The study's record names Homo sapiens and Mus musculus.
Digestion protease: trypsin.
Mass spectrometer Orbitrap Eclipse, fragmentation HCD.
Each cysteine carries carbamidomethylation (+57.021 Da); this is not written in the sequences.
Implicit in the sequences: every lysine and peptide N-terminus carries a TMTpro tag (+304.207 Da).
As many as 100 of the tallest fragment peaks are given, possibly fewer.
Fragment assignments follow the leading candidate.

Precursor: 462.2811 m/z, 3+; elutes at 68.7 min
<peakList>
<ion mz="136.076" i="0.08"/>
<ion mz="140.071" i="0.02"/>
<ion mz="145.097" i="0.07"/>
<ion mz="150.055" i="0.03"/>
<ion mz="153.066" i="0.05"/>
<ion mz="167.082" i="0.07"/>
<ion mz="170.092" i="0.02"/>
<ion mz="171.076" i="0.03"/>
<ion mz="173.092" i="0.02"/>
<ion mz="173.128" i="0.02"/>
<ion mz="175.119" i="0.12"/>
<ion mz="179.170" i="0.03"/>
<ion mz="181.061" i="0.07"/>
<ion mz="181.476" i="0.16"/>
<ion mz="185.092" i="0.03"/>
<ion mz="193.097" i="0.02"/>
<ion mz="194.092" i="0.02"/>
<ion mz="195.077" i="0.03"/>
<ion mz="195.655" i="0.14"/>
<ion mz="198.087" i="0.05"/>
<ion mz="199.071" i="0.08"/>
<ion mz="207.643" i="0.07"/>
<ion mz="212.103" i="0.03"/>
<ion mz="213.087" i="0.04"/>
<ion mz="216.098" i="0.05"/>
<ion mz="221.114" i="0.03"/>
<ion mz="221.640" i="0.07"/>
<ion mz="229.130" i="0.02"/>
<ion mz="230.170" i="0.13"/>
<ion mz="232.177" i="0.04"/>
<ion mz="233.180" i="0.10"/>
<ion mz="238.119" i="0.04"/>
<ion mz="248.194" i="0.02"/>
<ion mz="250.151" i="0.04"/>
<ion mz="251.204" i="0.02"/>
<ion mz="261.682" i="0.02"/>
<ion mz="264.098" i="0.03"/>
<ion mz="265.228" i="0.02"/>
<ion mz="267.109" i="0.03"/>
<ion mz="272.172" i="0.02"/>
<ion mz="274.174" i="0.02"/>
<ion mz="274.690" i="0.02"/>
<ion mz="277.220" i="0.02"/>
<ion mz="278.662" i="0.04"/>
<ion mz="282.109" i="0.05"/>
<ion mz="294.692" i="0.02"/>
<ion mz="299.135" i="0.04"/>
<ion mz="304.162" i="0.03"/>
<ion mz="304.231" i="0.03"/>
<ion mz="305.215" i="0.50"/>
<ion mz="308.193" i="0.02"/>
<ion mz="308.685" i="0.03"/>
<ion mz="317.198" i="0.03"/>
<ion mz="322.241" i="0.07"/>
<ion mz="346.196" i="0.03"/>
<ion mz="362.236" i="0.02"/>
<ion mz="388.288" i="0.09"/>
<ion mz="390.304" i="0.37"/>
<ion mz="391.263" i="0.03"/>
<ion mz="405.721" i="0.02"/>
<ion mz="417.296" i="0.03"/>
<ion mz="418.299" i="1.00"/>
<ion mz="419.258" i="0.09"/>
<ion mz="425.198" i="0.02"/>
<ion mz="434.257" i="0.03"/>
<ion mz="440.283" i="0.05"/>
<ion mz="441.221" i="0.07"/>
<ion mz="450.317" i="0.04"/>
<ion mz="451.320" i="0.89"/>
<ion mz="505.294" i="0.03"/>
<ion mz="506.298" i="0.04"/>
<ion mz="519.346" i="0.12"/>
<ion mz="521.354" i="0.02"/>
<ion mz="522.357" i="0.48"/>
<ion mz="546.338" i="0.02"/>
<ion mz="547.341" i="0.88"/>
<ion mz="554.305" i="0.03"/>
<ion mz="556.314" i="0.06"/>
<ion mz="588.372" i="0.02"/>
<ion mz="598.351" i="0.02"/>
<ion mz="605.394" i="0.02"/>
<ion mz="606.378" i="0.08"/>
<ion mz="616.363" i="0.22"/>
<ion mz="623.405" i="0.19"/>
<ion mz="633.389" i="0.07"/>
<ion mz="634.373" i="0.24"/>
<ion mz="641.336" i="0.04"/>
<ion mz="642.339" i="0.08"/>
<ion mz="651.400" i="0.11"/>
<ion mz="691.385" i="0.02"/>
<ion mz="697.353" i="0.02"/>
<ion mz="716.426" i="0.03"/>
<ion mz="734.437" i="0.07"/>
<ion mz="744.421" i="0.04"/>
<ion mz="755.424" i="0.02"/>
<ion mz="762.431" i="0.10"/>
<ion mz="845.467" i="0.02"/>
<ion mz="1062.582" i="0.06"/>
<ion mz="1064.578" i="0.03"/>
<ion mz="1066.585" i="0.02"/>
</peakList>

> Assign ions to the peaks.
418.299: b(1)
451.320: y(1)
547.341: b(2)
305.215: whole tag
522.357: y(2)
390.304: a(1)
634.373: b(3)
616.363: b(3)-H2O
623.405: y(3)
519.346: a(2)
762.431: b(4)
606.378: a(3)
145.097: int(TA-CO)
734.437: y(4)-NH3
216.098: int(SQ)
198.087: int(SQ-H2O)
744.421: b(4)-H2O
261.682: y(2) 2+
173.092: int(TA)
845.467: b(5)-H2O
605.394: y(3)-H2O

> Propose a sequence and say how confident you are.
{"IESQTAK": 0.95}

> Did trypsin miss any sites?
Missed sites: 0.